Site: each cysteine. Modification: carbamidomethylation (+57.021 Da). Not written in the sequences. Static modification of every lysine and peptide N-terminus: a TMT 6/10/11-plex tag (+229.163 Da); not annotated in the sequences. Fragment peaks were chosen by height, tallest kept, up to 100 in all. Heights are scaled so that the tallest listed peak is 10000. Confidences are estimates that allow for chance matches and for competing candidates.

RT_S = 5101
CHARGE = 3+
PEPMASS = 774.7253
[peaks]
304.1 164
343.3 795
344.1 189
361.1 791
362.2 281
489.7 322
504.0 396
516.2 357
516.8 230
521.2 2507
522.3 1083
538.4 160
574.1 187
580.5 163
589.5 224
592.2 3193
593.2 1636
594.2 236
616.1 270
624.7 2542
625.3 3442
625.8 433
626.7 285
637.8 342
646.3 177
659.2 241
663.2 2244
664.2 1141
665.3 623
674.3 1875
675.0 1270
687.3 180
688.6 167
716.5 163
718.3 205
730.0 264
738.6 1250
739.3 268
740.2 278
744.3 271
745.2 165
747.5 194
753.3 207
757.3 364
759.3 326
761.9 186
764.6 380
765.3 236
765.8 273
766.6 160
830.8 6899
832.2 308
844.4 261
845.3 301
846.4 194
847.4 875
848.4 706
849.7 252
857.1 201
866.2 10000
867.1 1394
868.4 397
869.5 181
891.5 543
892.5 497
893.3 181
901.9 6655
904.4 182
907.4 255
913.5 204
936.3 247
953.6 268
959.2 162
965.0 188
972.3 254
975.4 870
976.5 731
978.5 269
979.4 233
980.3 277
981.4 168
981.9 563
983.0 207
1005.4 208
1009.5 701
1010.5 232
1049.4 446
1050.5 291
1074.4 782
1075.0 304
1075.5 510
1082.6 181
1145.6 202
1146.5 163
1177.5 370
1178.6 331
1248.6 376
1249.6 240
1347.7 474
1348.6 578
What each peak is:
ion	m/z
y3 +GER	361.1
y4 +C	521.2
y5 +A	592.2
y6 +A	663.2
y8 +AL	847.4
y9 +Q	975.4
y11 +AV	1145.6
b1 +L	343.3
b4 +PSC	687.3
b5 +G	744.3
b6 +F	891.5
b7 +S	978.5
b8 +A	1049.4
b9 +Q	1177.5
b10 +A	1248.6
b10++	625.3
b11 +V	1347.7
b11++	674.3
b12++ +Q	738.6
b14++ +AL	830.8
b15++ +A	866.2
b16++ +A	901.9
y7-NH3	759.3
y3 isotope	362.2
y4 isotope	522.3
y5 isotope	593.2
y6 isotope	664.2
b5 isotope	745.2
b8 isotope	1050.5
y11 isotope	1146.5
b9 isotope	1178.6
b10 isotope	1249.6
Leading candidate: LPSCGFSAQAVQALAACGER (0.99)
Elemental formula: C95[13C]4H161N28[15N]O31S2
Monoisotopic mass: 2321.1459 Da
Intensity explained: 67%
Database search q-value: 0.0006
Taxon: Escherichia coli

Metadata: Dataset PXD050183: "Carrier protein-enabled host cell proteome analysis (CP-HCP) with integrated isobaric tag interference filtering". Sample source (organism): Escherichia coli. Recorded for this sample: strain: DH5-alpha; material: cell lysate digest; medium: LB broth. The protein sample was treated with trypsin for digestion. Measured on Orbitrap Fusion (CID). The fragment scans are low resolution (about ±0.5 m/z).